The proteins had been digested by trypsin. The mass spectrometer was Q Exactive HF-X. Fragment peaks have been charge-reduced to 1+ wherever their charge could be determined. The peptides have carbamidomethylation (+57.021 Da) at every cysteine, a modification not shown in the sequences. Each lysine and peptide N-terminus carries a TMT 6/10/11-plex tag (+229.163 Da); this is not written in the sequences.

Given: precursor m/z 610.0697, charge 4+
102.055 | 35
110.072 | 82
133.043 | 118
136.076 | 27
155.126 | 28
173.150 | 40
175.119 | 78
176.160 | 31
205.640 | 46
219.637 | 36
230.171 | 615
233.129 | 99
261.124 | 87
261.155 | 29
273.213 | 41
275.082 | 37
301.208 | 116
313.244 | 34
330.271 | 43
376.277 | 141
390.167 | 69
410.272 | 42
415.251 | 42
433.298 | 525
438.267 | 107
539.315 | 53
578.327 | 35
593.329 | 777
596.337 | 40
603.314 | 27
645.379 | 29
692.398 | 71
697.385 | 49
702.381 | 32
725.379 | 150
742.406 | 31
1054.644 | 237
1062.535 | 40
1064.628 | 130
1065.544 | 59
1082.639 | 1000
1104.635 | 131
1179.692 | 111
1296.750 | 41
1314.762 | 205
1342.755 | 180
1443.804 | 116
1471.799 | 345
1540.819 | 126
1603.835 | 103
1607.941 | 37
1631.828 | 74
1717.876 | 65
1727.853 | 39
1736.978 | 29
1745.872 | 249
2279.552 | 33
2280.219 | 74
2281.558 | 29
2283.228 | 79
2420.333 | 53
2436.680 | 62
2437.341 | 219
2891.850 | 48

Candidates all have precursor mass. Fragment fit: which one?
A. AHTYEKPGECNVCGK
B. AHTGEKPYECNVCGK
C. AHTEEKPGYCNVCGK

Candidate B, AHTGEKPYECNVCGK. Looking at matched b and y ions, we get 13 for A, 16 for B and 11 for C.

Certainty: 99%
Explained peaks: 376.28 = y1, 433.30 = y2, 593.33 = y3, 692.40 = y4, 301.21 = b1, 438.27 = b2, 219.64 = b2++, 539.32 = b3, 596.34 = b4, 725.38 = b5, 1082.64 = b6, 1179.69 = b7, 1342.76 = b8, 1471.80 = b9, 1631.83 = b10, 1745.87 = b11, 261.16 = b3-H2O++, 578.33 = b4-H2O, 1064.63 = b6-H2O, 1727.85 = b11-H2O, 273.21 = a1, 410.27 = a2, 697.39 = a5, 1054.64 = a6, 1314.76 = a8, 1443.80 = a9, 1603.84 = a10, 1717.88 = a11, 233.13 = internal PY-CO, 261.12 = internal PY, 275.08 = internal CN, 390.17 = internal PYE, 645.38 = internal TGEK, 102.06 = E immonium, 110.07 = H immonium, 133.04 = C(cam) immonium, 136.08 = Y immonium, 230.17 = whole tag